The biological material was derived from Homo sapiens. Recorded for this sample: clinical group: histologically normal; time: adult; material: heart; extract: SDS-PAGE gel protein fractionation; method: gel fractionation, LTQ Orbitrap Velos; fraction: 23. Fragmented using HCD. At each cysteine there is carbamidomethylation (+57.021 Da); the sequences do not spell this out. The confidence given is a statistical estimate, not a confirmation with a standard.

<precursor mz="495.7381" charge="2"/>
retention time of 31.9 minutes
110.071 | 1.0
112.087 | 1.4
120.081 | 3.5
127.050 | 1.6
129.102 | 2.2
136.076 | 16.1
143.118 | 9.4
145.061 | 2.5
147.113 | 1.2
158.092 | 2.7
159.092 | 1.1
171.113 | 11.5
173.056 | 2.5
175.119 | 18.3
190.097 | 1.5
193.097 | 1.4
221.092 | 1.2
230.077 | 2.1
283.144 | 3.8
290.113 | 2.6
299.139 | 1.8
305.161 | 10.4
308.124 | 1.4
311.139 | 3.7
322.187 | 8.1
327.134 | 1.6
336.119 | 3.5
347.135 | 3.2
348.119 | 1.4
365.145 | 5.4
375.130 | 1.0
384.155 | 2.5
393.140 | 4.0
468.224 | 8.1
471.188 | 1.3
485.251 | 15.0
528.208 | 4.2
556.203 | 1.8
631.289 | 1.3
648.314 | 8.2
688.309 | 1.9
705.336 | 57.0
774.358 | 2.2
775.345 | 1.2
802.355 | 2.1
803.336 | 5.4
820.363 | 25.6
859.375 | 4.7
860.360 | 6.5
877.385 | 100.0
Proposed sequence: IGN(deam)GYYFR
Confidence: 99%
PTMs: deamidation on N3; Precursor error: +1.0 ppm; Share of listed intensity explained: 89%; Protein match: Myosin-binding protein C, cardiac-type (MYBPC3, Q14896); Residues whose order the peaks leave open: none
Matched peaks: imm. R-17 112.087, imm. F 120.081, imm. Y 136.076, a2 143.118, internal-GN(deam)-28 145.061, y1-17 158.092, b2 171.113, internal-GN(deam) 173.056, y1 175.119, internal-GY-28 193.097, internal-GY 221.092, internal-GN(deam)G 230.077, internal-YF-28 283.144, internal-YY-28 299.139, y2-17 305.161, internal-YF 311.139, y2 322.187, internal-YY 327.134, internal-N(deam)GY 336.119, internal-GYY 384.155, internal-GN(deam)GY 393.140, y3-17 468.224, y3 485.251, y4-17 631.289, y4 648.314, y5-17 688.309, y5 705.336, y6-17 803.336, y6 820.363, y7-17 860.360, y7 877.385